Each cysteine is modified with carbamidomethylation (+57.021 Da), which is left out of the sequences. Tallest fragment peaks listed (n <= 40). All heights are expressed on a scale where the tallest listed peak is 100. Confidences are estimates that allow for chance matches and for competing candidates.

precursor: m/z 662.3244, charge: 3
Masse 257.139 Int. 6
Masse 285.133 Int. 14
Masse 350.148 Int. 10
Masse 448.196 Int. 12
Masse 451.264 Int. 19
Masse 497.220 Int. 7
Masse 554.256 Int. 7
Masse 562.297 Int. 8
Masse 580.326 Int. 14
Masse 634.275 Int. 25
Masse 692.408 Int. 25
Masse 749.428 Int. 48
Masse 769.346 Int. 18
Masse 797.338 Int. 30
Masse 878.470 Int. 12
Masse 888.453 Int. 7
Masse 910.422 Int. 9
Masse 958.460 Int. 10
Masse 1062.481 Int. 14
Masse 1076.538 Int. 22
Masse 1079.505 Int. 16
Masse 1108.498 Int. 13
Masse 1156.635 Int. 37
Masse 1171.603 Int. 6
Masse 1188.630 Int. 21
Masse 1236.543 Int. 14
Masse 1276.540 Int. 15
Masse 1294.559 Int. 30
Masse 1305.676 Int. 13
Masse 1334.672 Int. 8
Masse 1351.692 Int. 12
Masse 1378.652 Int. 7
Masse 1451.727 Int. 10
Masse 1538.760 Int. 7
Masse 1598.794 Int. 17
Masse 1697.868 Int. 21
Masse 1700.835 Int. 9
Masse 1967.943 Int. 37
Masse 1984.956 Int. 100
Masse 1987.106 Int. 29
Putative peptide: HFYWYLT(-h2o)NEGIQYLR
How sure: 85%
Modifications: dehydration on T7
Elemental formula: C97H129N23O23
Monoisotopic mass: 1983.9632 Da
Mass error: -5.9 ppm
Explained intensity: 59%
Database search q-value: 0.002
Fragment annotation: 257.139 [a2]; 285.133 [b2]; 350.148 [YW internal]; 448.196 [b3]; 451.264 [y3]; 497.220 [FYW internal]; 554.256 [b8(2+)]; 562.297 [y4-NH3]; 634.275 [b4]; 692.408 [y5]; 749.428 [y6]; 769.346 [a5]; 797.338 [b5]; 878.470 [y7]; 910.422 [b6]; 1171.603 [y10-NH3]; 1188.630 [y10]; 1236.543 [b9]; 1276.540 [b10-NH3]; 1334.672 [y11-NH3]; 1351.692 [y11]; 1700.835 [y13]; 1984.956 [precursor]

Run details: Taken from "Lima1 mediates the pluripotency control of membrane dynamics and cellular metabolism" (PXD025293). Species: Mus musculus. Sample details: treatment: proximity-dependent biotinylation of Lima1 interactors; extract: anti-biotin antibody enrichment of biotinylated peptides. Protease used: trypsin. Spectrometer: timsTOF Pro. Fragment peaks have been charge-reduced to 1+ wherever their charge could be determined.